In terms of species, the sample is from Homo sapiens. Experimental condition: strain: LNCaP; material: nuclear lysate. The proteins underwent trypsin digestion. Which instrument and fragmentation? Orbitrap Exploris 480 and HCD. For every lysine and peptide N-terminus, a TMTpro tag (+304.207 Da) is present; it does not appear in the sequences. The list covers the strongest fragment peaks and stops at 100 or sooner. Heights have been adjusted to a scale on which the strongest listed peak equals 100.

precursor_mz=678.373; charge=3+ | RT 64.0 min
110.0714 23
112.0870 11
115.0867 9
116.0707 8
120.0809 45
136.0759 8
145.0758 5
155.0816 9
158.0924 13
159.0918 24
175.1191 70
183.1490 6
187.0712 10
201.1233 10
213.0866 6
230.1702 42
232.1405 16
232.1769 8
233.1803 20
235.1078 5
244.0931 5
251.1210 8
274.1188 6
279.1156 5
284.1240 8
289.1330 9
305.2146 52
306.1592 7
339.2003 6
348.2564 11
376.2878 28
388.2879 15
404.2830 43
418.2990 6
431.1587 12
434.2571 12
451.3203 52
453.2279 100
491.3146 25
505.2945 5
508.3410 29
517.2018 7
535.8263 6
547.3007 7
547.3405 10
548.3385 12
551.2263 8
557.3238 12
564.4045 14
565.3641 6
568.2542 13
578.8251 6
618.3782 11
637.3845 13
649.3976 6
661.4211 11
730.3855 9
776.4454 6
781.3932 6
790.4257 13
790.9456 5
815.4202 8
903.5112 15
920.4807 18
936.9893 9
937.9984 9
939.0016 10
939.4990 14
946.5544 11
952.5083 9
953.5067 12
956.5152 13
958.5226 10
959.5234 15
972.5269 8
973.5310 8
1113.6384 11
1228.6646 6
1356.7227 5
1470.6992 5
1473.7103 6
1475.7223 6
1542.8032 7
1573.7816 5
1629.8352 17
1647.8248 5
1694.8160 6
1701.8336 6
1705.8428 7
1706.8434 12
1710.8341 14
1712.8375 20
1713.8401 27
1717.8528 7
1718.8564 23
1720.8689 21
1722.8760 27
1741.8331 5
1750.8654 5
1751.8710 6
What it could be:
- VSWQDLKDFMR: near certain
Modified residues: only the fixed ones; Elemental formula: C80[13C]14H147N19[15N]4O24S; Calculated mass: 2032.1061 Da; Backbone bonds with an ion: 9 of 10
Peak labels: 112.09: imm(R-NH3), 120.08: imm(F), 158.09: y1-NH3, 159.09: imm(W), 175.12: y1, 289.13: y2-NH3, 305.21: whole tag, 306.16: y2, 376.29: a1, 404.28: b1, 453.23: y3, 491.31: b2, 517.20: int(SWQD), 551.23: y4-NH3, 557.32: y6++, 568.25: y4, 649.40: a3, 661.42: int(DLK), 776.45: int(DLKD), 790.95: b8++, 815.42: y10++, 920.48: b5, 1113.64: y6, 1228.66: y7, 1356.72: y8, 1542.80: y9, 1629.84: y10